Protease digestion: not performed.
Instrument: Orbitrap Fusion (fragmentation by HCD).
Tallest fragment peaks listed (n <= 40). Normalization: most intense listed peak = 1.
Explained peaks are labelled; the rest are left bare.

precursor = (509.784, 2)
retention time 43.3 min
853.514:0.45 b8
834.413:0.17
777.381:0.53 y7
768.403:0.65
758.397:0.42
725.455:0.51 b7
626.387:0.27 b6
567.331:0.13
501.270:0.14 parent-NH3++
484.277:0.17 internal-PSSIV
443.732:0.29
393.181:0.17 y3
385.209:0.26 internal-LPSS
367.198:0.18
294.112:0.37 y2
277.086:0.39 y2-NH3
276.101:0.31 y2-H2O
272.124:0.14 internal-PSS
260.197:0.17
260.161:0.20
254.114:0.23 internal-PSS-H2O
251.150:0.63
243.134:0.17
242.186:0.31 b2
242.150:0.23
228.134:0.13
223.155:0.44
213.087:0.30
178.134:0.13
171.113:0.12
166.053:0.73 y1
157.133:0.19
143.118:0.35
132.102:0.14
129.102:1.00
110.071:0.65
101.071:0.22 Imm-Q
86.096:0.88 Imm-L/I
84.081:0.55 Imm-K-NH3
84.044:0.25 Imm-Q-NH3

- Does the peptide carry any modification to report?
  Yes. Modification list: oxidation on M9.

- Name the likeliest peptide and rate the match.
  - KLPSSIVQM(ox) (99%)

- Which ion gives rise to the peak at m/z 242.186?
  Identity of m/z 242.186: b2 - the first 2 residues (KL), charge 1+.

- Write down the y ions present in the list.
  y1, y2, y3 and y7.

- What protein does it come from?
  Proline-rich protein 5-like (PRR5L, Q6MZQ0), residues 182 to 190.